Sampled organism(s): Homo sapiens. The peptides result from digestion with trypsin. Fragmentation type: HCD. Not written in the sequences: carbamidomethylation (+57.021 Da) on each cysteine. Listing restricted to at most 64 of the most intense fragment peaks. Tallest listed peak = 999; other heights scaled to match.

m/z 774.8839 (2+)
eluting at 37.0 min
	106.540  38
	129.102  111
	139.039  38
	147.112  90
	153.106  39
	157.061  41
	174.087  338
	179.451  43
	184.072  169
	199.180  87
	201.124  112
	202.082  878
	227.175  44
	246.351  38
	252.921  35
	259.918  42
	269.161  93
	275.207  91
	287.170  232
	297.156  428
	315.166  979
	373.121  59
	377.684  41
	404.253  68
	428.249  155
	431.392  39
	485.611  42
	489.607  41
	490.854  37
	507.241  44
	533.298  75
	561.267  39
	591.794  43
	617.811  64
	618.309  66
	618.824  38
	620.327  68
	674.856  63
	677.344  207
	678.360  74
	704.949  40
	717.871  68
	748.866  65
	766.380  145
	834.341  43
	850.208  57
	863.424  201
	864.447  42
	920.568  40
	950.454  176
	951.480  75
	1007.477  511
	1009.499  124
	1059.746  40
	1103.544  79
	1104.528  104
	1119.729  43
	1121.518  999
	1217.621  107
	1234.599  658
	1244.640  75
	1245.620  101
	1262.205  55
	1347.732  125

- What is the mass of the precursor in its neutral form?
  Applying (m/z − 1.00728) × 2 yields 1547.753 Da.

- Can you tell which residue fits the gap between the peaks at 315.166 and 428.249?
  The gap amounts to 113.083; the matching residue is leucine or isoleucine (L/I) at residue mass 113.084.

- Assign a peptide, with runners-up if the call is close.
  NSLLNGSWGSEEKK 99%

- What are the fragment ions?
  129.102 [y1-18]; 147.112 [y1]; 174.087 [a2]; 184.072 [b2-18]; 199.180 [internal-LL-28]; 201.124 [internal-SL]; 202.082 [b2]; 227.175 [internal-LL]; 275.207 [y2]; 287.170 [a3]; 297.156 [b3-18]; 315.166 [b3]; 404.253 [y3]; 428.249 [b4]; 533.298 [y4]; 561.267 [y10^2]; 617.811 [y11^2]; 618.309 [y11^2 iso1]; 620.327 [y5]; 677.344 [y6]; 717.871 [y13^2]; 766.380 [p-17^2]; 863.424 [y7]; 950.454 [y8]; 1007.477 [y9]; 1121.518 [y10]; 1234.599 [y11]

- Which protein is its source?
  Galectin-4 (LGALS4, P56470), residues 249 to 262.

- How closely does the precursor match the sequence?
  Expected m/z 774.8863; deviation -3.1 ppm.